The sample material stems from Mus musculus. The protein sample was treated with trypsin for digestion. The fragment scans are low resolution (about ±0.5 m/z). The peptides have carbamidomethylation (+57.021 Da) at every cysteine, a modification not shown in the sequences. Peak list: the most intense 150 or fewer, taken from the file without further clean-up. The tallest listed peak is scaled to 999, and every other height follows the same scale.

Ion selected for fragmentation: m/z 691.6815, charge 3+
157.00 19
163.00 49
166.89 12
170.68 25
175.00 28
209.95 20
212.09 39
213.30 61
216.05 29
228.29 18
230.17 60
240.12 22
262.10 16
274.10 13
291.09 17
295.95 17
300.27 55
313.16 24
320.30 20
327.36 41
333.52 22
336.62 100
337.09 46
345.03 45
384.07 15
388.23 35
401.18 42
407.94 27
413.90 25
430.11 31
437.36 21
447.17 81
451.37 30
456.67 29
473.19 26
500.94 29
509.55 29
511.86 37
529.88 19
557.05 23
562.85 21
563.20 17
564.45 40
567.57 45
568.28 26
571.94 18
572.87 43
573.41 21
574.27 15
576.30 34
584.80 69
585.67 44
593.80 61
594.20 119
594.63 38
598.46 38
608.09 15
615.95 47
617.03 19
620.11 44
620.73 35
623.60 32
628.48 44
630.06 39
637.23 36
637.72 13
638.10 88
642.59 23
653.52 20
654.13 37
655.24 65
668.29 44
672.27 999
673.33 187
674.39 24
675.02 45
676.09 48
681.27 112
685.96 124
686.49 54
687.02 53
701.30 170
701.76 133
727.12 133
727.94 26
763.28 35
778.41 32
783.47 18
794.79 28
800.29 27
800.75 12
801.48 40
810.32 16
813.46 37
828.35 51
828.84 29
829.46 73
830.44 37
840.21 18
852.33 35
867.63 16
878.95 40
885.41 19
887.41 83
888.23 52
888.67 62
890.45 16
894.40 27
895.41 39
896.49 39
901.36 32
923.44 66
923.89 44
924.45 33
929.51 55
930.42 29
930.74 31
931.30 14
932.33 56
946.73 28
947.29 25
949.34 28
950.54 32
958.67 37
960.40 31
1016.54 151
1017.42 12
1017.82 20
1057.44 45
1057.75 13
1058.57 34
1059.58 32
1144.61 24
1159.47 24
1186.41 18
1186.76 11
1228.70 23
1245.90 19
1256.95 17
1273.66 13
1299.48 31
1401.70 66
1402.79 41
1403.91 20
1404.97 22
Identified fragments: 175.00 [y1 +R]; 447.17 [y5]; 672.27 [y7 +PQ]; 336.62 [y7(2+)]; 887.41 [y9 +SK]; 1016.54 [y10 +E]; 1144.61 [y11 +K]; 727.12 [b7]; 828.35 [b8 +T]; 929.51 [b9 +T]; 1057.44 [b10 +K]; 594.20 [b11(2+) +E]; 1401.70 [b13 +SK]; 701.30 [b13(2+)]; 685.96 [precursor-H2O(3+)]; 673.33 [y7 13C]; 727.94 [b7 13C]; 888.23 [y9 13C]; 930.42 [b9 13C]; 1017.42 [y10 13C]; 1402.79 [b13 13C]
Peptide call: ARGPSEETTKESKPQGGASR
How sure: 0.99
Also possible: none
Formula: C83H141N29O33 | Monoisotopic mass: 2072.0247 Da | Matched intensity: 38% | Bond coverage: 8 of 19 | Protein match: Insulin-like growth factor-binding protein 6 (Igfbp6, P47880) | Protein positions: 108-127 | Species: Mus musculus | Precursor neutral mass: 2072.023 Da